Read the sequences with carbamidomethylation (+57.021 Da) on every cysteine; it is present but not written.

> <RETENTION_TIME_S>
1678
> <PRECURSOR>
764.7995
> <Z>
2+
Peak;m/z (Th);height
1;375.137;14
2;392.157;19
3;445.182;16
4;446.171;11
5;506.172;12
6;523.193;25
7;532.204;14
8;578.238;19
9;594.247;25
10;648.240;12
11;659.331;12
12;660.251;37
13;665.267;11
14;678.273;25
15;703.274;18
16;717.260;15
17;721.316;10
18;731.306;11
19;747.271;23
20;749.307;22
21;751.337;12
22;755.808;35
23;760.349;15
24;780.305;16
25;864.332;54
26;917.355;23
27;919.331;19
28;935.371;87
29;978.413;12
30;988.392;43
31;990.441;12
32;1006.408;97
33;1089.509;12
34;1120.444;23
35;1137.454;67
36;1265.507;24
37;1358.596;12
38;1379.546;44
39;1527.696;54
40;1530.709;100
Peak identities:
mz,ion
392.157,y3
523.193,y4
594.247,y5
665.267,y6
780.305,y7
678.273,b6
749.307,b7
864.332,b8
935.371,b9
1006.408,b10
1137.454,b11
1265.507,b12
1379.546,b13
375.137,y3-NH3
506.172,y4-NH3
648.240,y6-NH3
532.204,b5-NH3
660.251,b6-H2O
731.306,b7-H2O
917.355,b9-H2O
988.392,b10-H2O
1120.444,b11-NH3
721.316,a7
978.413,a10
755.808,prec-H2O++
445.182,internal AMQN
Candidate sequences:
#1 FAQDSEADAAMQNM [99%]
Monoisotopic mass: 1527.5970 Da
Bonds covered: 8 of 13
Protein match: RRM domain-containing protein (PDIGIT_LOCUS2081, A0A9W4U7F3)
Protein positions: 50-63
Organism: Periconia digitata
Neutral mass: 1527.584 Da

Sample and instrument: The material is from Periconia digitata. Conditions of this sample: strain: Y3 (CNCM I-4278); material: mycelium. Protease for the digest: trypsin. Source instrument: timsTOF Pro.